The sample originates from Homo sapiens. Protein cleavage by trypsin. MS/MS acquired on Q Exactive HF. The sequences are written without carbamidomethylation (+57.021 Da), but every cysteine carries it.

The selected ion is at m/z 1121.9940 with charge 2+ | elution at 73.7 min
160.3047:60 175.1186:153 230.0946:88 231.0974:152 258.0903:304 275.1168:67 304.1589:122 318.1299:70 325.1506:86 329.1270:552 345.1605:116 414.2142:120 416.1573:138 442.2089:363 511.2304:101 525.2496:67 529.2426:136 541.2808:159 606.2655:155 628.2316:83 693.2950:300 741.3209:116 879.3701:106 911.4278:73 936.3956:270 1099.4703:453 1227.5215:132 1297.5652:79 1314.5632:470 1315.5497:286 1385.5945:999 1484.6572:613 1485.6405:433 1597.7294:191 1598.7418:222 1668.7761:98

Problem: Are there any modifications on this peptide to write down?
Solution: Negative.

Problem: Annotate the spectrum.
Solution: 175.1186 = y(1), 230.0946 = int. PC-CO, 231.0974 = b(2), 258.0903 = int. PC, 304.1589 = y(2), 318.1299 = b(3), 329.1270 = int. PCA, 345.1605 = int. CAL, 416.1573 = int. SPCA, 442.2089 = int. PCAL, 541.2808 = int. PCALV, 606.2655 = y(5), 628.2316 = b(6)-H2O, 693.2950 = y(6), 741.3209 = b(7)-H2O, 879.3701 = y(7), 911.4278 = b(9)-H2O, 936.3956 = y(8), 1099.4703 = y(9), 1227.5215 = y(10), 1314.5632 = y(11), 1385.5945 = y(12), 1484.6572 = y(13), 1597.7294 = y(14), 1598.7418 = y(14)+i, 1668.7761 = y(15)

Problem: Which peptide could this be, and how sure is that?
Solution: TESPCALVASQYGWSGNMER, probability 0.99

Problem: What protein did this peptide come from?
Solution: Endoplasmin (HSP90B1, P14625), residues 641 to 660.

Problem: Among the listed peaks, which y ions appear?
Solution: y1, y2, y5, y6, y7, y8, y9, y10, y11, y12, y13, y14 and y15.